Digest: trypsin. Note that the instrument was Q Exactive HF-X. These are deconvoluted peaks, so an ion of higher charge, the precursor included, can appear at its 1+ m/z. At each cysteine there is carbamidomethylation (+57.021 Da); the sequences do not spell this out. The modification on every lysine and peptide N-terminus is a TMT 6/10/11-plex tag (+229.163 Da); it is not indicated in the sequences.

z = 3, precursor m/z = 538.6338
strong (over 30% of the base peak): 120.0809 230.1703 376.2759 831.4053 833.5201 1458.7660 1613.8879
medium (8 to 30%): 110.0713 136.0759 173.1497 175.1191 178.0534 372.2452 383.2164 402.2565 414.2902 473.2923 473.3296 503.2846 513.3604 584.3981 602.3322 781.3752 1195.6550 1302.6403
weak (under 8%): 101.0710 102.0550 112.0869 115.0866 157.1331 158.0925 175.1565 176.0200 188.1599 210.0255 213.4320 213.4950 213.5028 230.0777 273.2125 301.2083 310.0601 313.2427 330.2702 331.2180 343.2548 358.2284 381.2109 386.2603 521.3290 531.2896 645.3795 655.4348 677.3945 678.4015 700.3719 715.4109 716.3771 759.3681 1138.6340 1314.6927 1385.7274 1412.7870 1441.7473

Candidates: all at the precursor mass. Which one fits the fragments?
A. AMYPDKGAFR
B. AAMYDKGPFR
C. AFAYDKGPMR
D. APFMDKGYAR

Choose B, AAMYDKGPFR. The b and y ions that match come to 2 for A, 8 for B, 2 for C and 2 for D.

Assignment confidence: confident
Assignments: immonium R-NH3 (112.0869), immonium F (120.0809), immonium Y (136.0759), y1-NH3 (158.0925), y1 (175.1191), tag ion (230.1703), a1 (273.2125), b1 (301.2083), b2 (372.2452), b3 (503.2846), b5 (781.3752), y5 (833.5201), b6 (1138.6340), b7 (1195.6550), precursor (1613.8879)